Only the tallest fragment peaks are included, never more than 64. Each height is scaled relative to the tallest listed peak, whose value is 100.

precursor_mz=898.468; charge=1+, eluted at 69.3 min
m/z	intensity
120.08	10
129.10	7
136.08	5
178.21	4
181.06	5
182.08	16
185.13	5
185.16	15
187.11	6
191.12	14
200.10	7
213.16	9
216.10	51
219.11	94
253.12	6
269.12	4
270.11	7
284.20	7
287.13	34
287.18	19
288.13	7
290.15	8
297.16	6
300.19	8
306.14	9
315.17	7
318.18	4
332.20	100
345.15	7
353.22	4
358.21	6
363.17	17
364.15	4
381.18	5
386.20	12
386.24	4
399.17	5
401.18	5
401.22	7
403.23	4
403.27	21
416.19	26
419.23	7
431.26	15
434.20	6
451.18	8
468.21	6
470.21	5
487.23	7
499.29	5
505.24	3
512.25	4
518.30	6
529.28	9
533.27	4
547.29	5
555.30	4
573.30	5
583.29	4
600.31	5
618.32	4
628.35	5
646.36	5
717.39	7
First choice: FALVSQAY (very high)
Calculated mass: 897.4596 Da; From protein: COP9 signalosome complex subunit 8 (COPS8, Q99627); Precursor neutral mass: 897.461 Da
Explained peaks: {"imm(F)": 120.08, "imm(Y)": 136.08, "y_1": 182.08, "internal-AL": 185.13, "internal-LV-CO": 185.16, "internal-VS": 187.11, "a_2": 191.12, "internal-QA": 200.10, "internal-LV": 213.16, "internal-SQ": 216.10, "b_2": 219.11, "y_2": 253.12, "internal-SQA-H2O": 269.12, "internal-ALV": 284.20, "internal-SQA": 287.13, "internal-VSQ-H2O": 297.16, "internal-LVS": 300.19, "internal-VSQ": 315.17, "b_3": 332.20, "y_3-H2O": 363.17, "y_3": 381.18, "internal-VSQA": 386.20, "a_4": 403.27, "b_4": 431.26, "y_4-NH3": 451.18, "y_4": 468.21, "b_5": 518.30, "b_6-H2O": 628.35, "b_6": 646.36, "b_7": 717.39}

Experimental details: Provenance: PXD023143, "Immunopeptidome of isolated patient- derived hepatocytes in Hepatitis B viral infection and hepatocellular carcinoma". The sample under study is from Homo sapiens. The sample: extract: HLA-I bound peptides (immunoprecipitation). These peptides were analyzed without prior protease digestion. Precursors were fragmented using HCD; instrument: Orbitrap Fusion Lumos.